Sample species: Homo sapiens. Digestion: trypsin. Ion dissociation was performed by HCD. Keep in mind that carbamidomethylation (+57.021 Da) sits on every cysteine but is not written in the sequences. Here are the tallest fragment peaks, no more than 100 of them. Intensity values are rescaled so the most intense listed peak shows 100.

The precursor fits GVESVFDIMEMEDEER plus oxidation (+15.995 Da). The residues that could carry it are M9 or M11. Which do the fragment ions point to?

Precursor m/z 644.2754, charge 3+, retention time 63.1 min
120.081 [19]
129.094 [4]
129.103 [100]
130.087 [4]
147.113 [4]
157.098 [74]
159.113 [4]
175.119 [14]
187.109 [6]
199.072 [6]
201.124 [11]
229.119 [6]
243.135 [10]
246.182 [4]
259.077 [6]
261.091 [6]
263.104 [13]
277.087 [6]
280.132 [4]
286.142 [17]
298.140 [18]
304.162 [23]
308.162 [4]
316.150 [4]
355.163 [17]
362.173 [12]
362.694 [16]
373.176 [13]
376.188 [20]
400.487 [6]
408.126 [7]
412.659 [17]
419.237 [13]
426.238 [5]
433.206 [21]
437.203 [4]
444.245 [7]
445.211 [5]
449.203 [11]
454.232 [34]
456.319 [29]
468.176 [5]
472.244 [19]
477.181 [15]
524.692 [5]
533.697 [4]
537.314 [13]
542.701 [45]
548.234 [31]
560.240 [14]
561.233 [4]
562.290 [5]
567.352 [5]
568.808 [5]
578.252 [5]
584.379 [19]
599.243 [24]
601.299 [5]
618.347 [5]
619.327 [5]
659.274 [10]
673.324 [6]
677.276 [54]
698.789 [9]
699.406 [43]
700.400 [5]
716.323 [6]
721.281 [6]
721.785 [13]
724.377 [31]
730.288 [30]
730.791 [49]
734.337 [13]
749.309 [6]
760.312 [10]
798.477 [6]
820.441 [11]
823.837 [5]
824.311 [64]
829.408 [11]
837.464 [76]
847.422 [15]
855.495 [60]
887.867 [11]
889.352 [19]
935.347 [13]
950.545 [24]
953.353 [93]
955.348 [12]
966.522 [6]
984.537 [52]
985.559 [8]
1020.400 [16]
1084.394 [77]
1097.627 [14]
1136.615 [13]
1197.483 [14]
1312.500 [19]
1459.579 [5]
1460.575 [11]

Take y6²⁺ at 412.659, y6 at 824.311 and y7 at 953.353: this evidence fits M11 and not M9. So it is M11: GVESVFDIMEM(ox)EDEER.

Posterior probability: 99%
Identified fragments: 129.103 -> a2; 953.353 -> y7; 1084.394 -> y8; 157.098 -> b2; 824.311 -> y6; 677.276 -> y5; 730.791 -> y11²⁺ iso1; 542.701 -> y8²⁺; 454.232 -> b5-H2O; 548.234 -> y4; 730.288 -> y11²⁺; 599.243 -> y9²⁺; 304.162 -> y2; 433.206 -> y3; 376.188 -> int(FDI); 1312.500 -> y10; 472.244 -> b5; 889.352 -> y7-CH4SO; 120.081 -> imm. F; 298.140 -> int(VES-H2O); 412.659 -> y6²⁺; 286.142 -> b3; 355.163 -> b4-H2O; 1020.400 -> y8-CH4SO; 477.181 -> y7²⁺; 847.422 -> b8; 1197.483 -> y9; 175.119 -> y1; 935.347 -> y7-H2O; 263.104 -> int(FD); 373.176 -> b4; 721.785 -> y11-NH3²⁺; 734.337 -> b7; 362.173 -> int(VFD); 201.124 -> int(VE-CO); 449.203 -> int(SVFD); 829.408 -> b8-H2O; 887.867 -> y14²⁺; 760.312 -> y6-CH4SO; 408.126 -> int(MEM(ox)); 444.245 -> a5; 716.323 -> b7-H2O; 261.091 -> int(ME); 721.281 -> y11-H2O²⁺; 259.077 -> int(EM(ox)-H2O); 187.109 -> int(SV); 277.087 -> int(EM(ox)); 229.119 -> int(VE); 601.299 -> b6-H2O; 1459.579 -> y11; 468.176 -> y7-H2O²⁺; 533.697 -> y8-H2O²⁺; 159.113 -> int(SV-CO); 316.150 -> int(VES)